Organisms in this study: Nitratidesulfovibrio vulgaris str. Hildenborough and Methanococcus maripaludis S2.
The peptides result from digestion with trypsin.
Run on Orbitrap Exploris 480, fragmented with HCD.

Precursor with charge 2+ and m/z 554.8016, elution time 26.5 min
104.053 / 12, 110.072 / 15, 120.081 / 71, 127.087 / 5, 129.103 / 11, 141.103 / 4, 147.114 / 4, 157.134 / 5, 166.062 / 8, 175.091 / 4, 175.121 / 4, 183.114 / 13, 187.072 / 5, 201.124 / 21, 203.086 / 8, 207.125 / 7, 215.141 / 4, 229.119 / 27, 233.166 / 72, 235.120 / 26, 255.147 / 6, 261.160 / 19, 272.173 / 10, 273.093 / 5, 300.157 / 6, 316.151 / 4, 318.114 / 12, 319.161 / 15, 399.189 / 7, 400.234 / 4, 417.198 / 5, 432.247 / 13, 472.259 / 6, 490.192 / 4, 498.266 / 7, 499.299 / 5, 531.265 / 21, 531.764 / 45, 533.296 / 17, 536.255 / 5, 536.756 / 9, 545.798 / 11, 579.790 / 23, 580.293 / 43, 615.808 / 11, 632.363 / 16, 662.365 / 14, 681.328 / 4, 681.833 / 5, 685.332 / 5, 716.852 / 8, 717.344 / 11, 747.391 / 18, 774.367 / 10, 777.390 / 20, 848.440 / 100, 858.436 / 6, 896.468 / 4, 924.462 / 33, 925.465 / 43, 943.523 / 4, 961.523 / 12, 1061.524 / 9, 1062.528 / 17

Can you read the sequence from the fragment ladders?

The precursor sits at m/z 554.8016 with charge 2+, so the neutral mass is 1107.589 Da.

The y series is read from the C-terminus and starts from water plus a proton (19.018):
y1 147.114: +128.096 = K
y3 319.161: +172.047 = perhaps D + G (order unknown)
y4 432.247: +113.086 = L/I
y5 533.296: +101.049 = T
y6 632.363: +99.067 = V
y7 747.391: +115.028 = D
y8 848.440: +101.049 = T
y9 961.523: +113.083 = L/I
From the end of the y ladder to the whole peptide (MH+): 147.07 = F

Result: FLTDVTL[gap 172.047]K, incomplete where a mass is shown. Any L could be I.

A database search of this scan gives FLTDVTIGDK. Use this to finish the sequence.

GD accounts for the 172.047 gap (calc. 172.048).
Whole peptide: calculated 1107.581 Da, measured 1107.589.

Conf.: very high
Labelled peaks:
848.440 y8
233.166 a2
120.081 Imm-F
261.160 b2
747.391 y7
533.296 y5
632.363 y6
319.161 y3
432.247 y4
961.523 y9
129.103 y1-18
545.798 precursor-18(2+)
472.259 y9-18(2+)
417.198 int. TDVT
147.114 y1
316.151 int. TDV
Likely interfering peptide: LDAMAPHFDYVQPR (3+, m/z 553.94): y1 175.121, b2 229.119, y2 272.173, b3 300.157, y3 400.234, y4 499.299, y5 662.365, y6 777.390, y7 924.462, y8 1061.524